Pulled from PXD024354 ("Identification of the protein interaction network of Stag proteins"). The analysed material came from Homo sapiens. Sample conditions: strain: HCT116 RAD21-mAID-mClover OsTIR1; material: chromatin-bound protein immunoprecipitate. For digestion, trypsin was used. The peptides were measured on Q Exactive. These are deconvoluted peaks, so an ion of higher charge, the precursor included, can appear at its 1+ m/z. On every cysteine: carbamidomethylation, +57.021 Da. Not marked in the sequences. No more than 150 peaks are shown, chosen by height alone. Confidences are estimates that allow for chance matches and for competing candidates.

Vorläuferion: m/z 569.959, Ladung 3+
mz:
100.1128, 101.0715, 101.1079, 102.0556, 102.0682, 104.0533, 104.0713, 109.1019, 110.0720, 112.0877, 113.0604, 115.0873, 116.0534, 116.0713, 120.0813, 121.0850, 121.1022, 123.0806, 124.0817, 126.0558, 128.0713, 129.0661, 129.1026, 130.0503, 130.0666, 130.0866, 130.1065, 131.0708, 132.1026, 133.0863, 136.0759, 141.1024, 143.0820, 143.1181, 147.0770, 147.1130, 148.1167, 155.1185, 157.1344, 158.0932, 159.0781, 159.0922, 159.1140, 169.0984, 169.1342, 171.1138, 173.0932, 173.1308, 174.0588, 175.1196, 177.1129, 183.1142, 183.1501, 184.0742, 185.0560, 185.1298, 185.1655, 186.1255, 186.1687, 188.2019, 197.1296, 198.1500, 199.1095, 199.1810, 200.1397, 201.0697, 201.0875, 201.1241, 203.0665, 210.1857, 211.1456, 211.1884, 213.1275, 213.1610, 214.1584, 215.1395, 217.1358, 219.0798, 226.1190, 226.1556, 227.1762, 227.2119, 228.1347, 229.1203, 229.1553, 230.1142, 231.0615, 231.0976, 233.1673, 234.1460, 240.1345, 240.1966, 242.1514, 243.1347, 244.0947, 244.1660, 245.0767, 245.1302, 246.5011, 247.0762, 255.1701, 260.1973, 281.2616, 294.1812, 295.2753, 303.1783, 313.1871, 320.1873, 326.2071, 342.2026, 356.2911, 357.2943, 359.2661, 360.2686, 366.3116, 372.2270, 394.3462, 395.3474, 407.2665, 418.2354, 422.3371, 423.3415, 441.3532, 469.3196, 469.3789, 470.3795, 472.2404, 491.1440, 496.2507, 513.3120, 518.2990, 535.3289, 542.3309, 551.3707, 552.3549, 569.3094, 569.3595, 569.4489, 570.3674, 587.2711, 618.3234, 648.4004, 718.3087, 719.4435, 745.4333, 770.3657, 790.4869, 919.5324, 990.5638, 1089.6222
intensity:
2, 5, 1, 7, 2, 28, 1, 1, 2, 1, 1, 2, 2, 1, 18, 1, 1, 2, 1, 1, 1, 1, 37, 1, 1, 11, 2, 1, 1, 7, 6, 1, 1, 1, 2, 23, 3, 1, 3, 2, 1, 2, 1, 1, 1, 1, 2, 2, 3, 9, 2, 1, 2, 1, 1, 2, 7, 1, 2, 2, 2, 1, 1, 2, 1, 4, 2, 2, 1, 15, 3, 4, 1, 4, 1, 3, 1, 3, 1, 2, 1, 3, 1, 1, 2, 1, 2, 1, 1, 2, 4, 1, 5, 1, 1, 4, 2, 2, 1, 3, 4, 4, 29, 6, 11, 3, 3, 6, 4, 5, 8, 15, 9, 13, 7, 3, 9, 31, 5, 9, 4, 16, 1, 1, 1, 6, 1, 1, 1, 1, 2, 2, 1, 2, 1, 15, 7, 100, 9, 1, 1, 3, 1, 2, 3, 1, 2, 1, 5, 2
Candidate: MDDEKVAEAALQIFK (prob. 0.99)
Elemental formula: C75H122N18O25S
Calculated monoisotopic mass: 1706.8549 Da
Bonds covered: 12 of 14
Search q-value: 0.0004
Residues whose order the peaks leave open: M1-D2, D3-E4
Fragment matches:
immonium Q 101.0715
immonium K 101.1079
immonium E 102.0556
immonium M 104.0533
immonium F 120.0813
immonium F M+1 121.0850
y1-H2O 129.1026
y1-NH3 130.0866
y1 147.1130
y1 M+1 148.1167
a2 219.0798
b2 247.0762
y2 294.1812
internal ALQ 313.1871
y3 407.2665
internal DEKV 472.2404
b4 491.1440
y4-NH3 518.2990
y4 535.3289
b11^2 587.2711
y5 648.4004
b6 718.3087
y6 719.4435
y7 790.4869
y8 919.5324
y9 990.5638
y10 1089.6222